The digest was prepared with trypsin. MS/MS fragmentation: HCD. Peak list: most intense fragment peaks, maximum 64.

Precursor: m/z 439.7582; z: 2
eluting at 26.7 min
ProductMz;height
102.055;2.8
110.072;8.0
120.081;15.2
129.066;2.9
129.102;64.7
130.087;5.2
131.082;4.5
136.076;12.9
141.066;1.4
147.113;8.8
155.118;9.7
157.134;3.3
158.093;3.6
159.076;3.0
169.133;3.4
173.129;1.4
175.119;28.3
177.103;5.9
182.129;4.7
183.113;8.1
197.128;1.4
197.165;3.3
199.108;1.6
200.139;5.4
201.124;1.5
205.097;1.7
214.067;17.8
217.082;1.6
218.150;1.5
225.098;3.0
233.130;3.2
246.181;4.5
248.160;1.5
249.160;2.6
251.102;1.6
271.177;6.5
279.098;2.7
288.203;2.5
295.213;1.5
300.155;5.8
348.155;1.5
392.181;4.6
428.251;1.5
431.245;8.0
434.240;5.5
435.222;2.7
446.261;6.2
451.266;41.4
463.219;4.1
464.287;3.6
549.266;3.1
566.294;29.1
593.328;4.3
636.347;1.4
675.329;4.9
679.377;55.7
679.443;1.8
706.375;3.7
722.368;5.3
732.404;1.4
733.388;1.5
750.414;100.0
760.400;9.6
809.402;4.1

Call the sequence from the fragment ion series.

The neutral mass is 877.502 Da for the 2+ precursor at m/z 439.7582.

Stepping through the y ions from the C-terminus, beginning from water plus a proton (19.018):
y1 175.119: +156.101 = R
y2 288.203: +113.084 = L/I
y3 451.266: +163.063 = Y
y4 566.294: +115.028 = D
y5 679.377: +113.083 = L/I
y6 750.414: +71.037 = A
What is left from the last y ion to MH+: 128.10 = K

With a proton (1.007) as the starting point, the b ladder from the N-terminus reads:
b2 200.139: +199.132 = perhaps A + K (order unknown)
b4 428.251: +228.112 = perhaps D + L/I, or E + V, or M + P (order unknown)
The last b ion falls 432.25 short of MH+ minus water, which corresponds to residues left unassigned

The peptide comes out as KAIDYIR, calculated mass 877.502 Da. Note that the steps do not separate L from I.

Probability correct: 99%
Fragment assignments: 750.414: y6+, 679.377: y5+, 451.266: y3+, 566.294: y4+, 175.119: y1+, 136.076: imm. Y, 183.113: b2-NH3+, 431.245: precursor-NH3++, 271.177: y2-NH3+, 300.155: int AID, 434.240: y3-NH3+, 200.139: b2+, 182.129: b2-H2O+, 392.181: int IDY, 463.219: int AIDY, 158.093: y1-NH3+, 549.266: y4-NH3+, 279.098: int DY, 288.203: y2+, 251.102: int DY-CO, 295.213: b3-H2O+, 428.251: b4+, 733.388: y6-NH3+, 732.404: y6-H2O+